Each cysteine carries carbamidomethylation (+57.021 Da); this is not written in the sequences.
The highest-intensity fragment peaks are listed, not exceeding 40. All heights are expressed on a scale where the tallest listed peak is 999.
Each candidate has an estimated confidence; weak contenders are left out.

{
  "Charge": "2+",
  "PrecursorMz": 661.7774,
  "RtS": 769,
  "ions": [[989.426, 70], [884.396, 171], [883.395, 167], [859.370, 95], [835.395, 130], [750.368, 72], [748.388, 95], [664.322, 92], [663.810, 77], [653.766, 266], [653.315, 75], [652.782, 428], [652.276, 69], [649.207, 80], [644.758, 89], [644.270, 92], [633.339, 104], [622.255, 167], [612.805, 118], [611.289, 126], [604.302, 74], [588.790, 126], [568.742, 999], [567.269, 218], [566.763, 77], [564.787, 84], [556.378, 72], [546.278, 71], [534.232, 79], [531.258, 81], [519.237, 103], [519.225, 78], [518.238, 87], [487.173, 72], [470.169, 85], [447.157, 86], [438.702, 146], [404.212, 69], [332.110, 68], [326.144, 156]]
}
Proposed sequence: ADMESDRPMDR (confidence 90%)
Calculated mass: 1321.5391 Da
Precursor error: +0.9 ppm
Explained intensity: 29%
Bond coverage: 4 of 10
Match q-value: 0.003
Source protein: Transcription-repair-coupling factor (mfd, A0ABY0LAE3)
Residues: 575-585
Neutral mass: 1321.540 Da
Identified fragments: 332.110 is internal ESD | 438.702 is y7²⁺ | 447.157 is b4 | 518.238 is y4 | 568.742 is y9²⁺ | 649.207 is b6 | 859.370 is y7-NH3

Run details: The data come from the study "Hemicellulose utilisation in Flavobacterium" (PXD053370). The sample material stems from Flavobacterium sp. F52. Recorded for this sample: strain: DSM2064 (UW101); material: whole cells; medium: minimal A medium with xyloglucan. Digestion protease: trypsin. The spectra were recorded on Orbitrap Fusion.